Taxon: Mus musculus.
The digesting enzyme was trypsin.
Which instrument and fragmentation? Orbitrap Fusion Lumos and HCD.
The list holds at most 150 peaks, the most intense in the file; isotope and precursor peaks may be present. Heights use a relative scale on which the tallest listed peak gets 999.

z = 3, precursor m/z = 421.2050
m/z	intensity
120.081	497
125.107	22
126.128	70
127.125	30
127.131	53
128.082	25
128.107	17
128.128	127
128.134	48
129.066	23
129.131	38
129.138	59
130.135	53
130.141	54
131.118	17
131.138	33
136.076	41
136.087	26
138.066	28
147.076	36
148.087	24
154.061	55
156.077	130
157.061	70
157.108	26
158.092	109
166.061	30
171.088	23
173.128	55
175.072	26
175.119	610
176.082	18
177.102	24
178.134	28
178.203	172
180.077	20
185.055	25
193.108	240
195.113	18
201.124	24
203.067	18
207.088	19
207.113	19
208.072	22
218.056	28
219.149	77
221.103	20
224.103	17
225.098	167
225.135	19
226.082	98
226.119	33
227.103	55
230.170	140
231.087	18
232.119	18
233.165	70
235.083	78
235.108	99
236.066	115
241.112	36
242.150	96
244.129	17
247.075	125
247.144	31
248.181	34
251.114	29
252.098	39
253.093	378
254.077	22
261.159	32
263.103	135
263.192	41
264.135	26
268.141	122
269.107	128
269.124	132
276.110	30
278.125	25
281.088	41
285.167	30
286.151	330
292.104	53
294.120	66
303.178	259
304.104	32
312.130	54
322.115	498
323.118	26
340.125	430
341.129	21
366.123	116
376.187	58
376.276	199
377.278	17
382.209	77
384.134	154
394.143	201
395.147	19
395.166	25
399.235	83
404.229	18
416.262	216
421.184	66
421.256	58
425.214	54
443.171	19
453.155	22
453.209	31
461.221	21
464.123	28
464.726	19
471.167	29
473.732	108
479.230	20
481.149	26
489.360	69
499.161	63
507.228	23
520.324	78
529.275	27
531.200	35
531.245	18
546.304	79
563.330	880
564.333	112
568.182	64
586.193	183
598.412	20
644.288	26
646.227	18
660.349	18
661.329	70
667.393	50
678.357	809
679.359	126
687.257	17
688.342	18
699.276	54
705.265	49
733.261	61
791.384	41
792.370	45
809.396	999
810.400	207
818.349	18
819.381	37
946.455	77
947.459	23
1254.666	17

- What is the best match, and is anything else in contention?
  LSDHMDFLQR
How sure: 99%

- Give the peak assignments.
  y1 = 175.119, y2 = 303.178, y3 = 416.262, y4 = 563.330, y5 = 678.357, y6 = 809.396, y7 = 946.455, y7++ = 473.732, y8++ = 531.245, b2 = 201.124, b4 = 453.209, b6 = 699.276, y1-H2O = 157.108, y1-NH3 = 158.092, y2-H2O = 285.167, y2-NH3 = 286.151, y3-NH3 = 399.235, y4-NH3 = 546.304, y5-H2O = 660.349, y5-NH3 = 661.329, y6-H2O = 791.384, y6-NH3 = 792.370, y7-H2O++ = 464.726, a2 = 173.128, a4 = 425.214, int. SD-CO = 175.072, int. SD-H2O = 185.055, int. SD = 203.067, int. DH-CO = 225.098, int. FL-CO = 233.165, int. DF-CO = 235.108, int. HM-CO = 241.112, int. LQ = 242.150, int. MD = 247.075, int. DH = 253.093, int. FL = 261.159, int. DF = 263.103, int. HM = 269.107, int. SDH-H2O = 322.115, int. SDH = 340.125, int. DFL = 376.187, int. DHM = 384.134, int. MDF = 394.143, int. SDHM = 471.167, int. DHMD = 499.161, int. MDFL = 507.228, int. HMDF = 531.200, imm. F = 120.081, tag reporter = 126.128, tag reporter = 127.125, tag reporter = 127.131, tag reporter = 128.128, tag reporter = 128.134, tag reporter = 129.131, tag reporter = 129.138, tag reporter = 130.135, tag reporter = 130.141, tag reporter = 131.138, int. SDH-H2O 13C = 323.118, int. SDH 13C = 341.129, int. MDF 13C = 395.147, y4 13C = 564.333, y5 13C = 679.359, y6 13C = 810.400, y7 13C = 947.459